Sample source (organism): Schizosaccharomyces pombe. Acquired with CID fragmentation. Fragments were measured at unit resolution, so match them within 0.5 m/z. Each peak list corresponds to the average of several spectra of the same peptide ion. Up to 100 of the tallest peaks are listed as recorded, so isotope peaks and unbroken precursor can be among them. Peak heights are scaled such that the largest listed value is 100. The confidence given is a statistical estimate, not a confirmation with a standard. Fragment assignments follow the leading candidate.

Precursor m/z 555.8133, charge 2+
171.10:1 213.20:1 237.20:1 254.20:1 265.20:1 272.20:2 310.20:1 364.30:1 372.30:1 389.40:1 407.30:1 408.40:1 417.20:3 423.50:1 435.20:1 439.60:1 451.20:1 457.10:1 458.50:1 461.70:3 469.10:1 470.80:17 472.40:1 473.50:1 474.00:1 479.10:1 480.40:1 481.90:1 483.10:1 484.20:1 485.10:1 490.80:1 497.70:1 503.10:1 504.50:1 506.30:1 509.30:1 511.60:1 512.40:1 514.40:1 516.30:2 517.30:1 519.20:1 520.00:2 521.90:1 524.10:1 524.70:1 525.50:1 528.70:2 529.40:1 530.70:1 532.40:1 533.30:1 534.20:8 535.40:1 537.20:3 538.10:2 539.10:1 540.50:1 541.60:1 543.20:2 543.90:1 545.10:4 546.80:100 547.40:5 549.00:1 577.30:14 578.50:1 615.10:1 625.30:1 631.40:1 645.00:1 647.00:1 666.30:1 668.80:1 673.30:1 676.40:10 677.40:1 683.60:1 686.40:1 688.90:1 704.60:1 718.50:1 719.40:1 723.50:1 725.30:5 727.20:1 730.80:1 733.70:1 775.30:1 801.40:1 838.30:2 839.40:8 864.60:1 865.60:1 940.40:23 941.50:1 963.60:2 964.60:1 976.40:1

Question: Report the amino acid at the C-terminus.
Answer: K, lysine.

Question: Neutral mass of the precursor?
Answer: 1109.612 Da; that is (m/z − 1.00728) times 2.

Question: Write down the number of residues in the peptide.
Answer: Its length is 10 residues.

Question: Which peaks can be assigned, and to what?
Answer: y5 at 577.30; y6 +V at 676.40; y7 +Y at 839.40; y8 +T at 940.40; y8^2 at 470.80; b3 +AVT at 272.20; b5 +YV at 534.20; y8-H2O^2 at 461.70; b4-H2O at 417.20; b5-H2O at 516.30; precursor-H2O^2 at 546.80; b5-H2O+i at 517.30; y6+i at 677.40; y8+i at 941.50

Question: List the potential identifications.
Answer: AVTYVPGLYK
ID confidence: 0.99